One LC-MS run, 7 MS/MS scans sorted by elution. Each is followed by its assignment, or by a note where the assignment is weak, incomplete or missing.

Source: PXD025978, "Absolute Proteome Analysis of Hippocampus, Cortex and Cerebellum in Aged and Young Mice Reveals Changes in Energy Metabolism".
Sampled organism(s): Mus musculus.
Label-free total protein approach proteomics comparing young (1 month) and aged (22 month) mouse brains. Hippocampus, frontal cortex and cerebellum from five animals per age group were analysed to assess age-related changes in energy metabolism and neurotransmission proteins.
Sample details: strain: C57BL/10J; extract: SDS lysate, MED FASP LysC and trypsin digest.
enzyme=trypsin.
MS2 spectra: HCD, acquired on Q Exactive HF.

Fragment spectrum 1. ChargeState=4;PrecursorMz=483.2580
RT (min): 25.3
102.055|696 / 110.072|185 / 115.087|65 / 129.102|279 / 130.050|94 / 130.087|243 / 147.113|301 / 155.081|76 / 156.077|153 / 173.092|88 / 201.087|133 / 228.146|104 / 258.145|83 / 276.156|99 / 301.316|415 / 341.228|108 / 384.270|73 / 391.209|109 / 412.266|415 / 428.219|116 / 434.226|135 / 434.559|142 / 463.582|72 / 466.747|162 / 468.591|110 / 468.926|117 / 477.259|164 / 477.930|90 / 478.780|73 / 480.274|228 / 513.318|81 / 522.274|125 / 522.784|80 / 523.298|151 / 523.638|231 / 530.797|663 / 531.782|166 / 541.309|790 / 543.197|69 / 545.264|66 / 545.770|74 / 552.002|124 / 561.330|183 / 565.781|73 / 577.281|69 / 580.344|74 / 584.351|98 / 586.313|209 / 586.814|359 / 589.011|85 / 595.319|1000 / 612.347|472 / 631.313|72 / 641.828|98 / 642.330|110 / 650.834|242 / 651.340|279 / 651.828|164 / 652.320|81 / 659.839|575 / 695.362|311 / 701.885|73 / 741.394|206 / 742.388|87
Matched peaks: nothing assigned
Interpretation: unidentified

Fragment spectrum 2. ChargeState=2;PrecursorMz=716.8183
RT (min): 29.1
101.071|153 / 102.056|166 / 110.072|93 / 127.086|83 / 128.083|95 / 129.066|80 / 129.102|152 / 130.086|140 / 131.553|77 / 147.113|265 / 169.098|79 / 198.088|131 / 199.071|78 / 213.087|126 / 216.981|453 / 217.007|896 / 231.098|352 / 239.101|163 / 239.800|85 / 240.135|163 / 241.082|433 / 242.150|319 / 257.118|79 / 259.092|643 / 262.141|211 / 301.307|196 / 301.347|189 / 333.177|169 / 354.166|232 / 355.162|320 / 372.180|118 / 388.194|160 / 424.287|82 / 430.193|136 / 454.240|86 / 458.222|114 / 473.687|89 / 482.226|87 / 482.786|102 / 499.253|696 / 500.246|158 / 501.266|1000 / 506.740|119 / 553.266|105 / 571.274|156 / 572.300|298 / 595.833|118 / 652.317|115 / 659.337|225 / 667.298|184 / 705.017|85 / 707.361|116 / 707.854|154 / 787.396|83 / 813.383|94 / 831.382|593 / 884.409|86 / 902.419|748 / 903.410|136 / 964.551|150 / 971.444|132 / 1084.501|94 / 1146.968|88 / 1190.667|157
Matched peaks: nothing assigned
Interpretation: none found

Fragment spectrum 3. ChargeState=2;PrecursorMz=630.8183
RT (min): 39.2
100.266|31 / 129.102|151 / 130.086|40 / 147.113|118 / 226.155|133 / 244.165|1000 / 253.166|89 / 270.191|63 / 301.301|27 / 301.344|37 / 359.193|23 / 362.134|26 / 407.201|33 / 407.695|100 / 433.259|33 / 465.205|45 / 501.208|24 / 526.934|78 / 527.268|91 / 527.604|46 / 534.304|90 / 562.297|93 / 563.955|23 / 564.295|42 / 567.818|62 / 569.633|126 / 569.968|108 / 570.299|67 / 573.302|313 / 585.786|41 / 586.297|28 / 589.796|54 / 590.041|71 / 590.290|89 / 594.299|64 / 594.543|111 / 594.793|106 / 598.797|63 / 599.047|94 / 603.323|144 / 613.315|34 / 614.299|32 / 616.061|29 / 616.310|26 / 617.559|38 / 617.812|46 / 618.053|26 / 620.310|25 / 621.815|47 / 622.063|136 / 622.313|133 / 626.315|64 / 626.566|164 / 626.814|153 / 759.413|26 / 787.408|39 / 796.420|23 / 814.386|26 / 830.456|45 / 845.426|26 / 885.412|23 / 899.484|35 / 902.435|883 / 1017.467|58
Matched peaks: nothing assigned
Interpretation: unassigned

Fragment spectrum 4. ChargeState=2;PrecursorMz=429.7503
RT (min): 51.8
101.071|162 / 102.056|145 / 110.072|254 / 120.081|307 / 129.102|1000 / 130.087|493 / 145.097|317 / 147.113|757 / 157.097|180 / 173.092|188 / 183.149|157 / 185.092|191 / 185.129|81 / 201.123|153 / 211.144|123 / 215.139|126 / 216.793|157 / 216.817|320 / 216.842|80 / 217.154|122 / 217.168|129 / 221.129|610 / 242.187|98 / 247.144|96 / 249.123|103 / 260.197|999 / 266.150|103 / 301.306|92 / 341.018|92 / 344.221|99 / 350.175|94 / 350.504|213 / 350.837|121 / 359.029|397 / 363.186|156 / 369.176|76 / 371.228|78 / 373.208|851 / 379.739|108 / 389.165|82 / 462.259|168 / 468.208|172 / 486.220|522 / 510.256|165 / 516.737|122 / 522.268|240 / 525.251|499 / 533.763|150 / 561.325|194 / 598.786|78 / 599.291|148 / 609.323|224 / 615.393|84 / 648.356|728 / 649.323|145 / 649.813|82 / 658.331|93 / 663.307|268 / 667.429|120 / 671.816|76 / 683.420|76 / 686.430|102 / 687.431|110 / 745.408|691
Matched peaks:
147.113: y1+ +K
260.197: y2+ +L
462.259: y4+ +SD
561.325: y5+ +V
648.356: y6+ +S
745.408: y7+ +P
373.208: y7++
211.144: b2+ +IP
129.102: y1-H2O+
130.087: y1-NH3+
242.187: y2-H2O+
183.149: a2+
389.165: internal SVSD
486.220: internal PSVSD
Interpretation: IPSVSDLK (confidence 0.90)
Modified residues: none; Precursor error: +0.2 ppm; Explained intensity: 45%; Source protein: Elongation factor G, mitochondrial (Gfm1, Q8K0D5); Stretches of unproven order: S5-D6

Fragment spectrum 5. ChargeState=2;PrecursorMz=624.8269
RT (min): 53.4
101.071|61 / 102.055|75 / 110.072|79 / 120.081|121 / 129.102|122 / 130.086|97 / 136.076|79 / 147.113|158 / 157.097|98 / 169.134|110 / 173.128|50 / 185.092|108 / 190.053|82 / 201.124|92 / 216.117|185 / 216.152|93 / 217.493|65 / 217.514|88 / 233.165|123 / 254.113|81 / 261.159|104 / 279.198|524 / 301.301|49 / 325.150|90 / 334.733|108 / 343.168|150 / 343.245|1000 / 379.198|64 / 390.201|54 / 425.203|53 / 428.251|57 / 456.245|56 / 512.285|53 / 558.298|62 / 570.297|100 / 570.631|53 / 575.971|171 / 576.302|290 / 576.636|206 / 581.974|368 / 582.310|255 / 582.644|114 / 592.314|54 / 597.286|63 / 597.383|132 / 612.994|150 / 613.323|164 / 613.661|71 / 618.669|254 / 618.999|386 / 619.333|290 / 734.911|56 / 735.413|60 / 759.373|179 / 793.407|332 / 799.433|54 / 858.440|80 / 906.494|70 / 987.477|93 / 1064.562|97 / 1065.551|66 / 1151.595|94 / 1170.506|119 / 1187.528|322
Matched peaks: nothing assigned
Interpretation: not identified

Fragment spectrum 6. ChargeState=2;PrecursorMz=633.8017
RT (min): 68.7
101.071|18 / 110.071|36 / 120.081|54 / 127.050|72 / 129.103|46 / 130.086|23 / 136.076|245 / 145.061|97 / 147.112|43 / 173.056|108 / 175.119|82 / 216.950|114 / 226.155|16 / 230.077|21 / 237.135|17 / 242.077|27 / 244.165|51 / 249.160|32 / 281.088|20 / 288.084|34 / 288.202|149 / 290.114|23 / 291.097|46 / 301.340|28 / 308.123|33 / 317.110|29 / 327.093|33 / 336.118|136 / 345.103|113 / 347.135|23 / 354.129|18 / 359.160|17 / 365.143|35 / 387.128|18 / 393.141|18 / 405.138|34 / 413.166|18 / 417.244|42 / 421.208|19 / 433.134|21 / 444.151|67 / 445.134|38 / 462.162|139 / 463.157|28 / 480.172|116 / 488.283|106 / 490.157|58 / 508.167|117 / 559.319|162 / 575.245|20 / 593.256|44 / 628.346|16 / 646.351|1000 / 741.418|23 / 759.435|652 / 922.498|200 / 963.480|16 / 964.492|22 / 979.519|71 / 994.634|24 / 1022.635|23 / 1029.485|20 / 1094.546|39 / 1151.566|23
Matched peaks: nothing assigned
Interpretation: not identified

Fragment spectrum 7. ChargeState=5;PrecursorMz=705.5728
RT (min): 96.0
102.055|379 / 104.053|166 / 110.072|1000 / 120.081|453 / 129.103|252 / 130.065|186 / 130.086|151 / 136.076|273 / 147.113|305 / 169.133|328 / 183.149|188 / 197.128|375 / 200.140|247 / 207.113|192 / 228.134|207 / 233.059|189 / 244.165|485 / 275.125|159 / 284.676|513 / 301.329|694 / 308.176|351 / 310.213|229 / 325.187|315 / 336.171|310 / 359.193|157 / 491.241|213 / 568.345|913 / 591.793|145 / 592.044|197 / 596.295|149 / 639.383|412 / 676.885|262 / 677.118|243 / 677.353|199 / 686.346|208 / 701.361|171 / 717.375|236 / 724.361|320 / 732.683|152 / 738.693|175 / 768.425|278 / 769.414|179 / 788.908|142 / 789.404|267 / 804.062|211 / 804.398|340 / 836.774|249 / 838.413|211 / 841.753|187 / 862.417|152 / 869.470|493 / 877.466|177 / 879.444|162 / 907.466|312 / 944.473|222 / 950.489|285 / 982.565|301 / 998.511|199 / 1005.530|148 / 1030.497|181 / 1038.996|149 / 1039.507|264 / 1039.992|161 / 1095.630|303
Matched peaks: nothing assigned
Interpretation: unidentified